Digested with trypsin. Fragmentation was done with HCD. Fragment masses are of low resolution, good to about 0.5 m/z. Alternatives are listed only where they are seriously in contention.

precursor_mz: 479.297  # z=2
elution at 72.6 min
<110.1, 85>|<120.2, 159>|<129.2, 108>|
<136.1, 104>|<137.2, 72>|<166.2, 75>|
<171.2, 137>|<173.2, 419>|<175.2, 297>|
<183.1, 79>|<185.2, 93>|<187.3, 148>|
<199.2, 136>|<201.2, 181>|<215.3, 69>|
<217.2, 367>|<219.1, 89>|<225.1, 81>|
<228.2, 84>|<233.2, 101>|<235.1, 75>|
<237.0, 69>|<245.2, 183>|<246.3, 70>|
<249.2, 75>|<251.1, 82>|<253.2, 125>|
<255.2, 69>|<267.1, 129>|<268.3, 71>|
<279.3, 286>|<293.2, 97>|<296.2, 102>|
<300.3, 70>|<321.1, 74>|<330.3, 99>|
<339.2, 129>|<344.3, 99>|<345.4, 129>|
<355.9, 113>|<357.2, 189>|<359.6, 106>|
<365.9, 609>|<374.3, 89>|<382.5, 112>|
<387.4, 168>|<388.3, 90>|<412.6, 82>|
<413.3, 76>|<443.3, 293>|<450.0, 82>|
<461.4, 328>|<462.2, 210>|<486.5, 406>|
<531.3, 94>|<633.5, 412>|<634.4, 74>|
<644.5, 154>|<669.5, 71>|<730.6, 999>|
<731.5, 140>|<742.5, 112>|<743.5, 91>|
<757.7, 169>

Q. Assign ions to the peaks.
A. 120.2 -> immonium F | 129.2 -> b2 | 175.2 -> y1 | 228.2 -> b3 | 365.9 -> y6++ | 387.4 -> y3 | 486.5 -> y4 | 633.5 -> y5 | 634.4 -> y5 13C | 730.6 -> y6 | 731.5 -> y6 13C

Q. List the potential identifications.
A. AGVPFVVIR (very strong)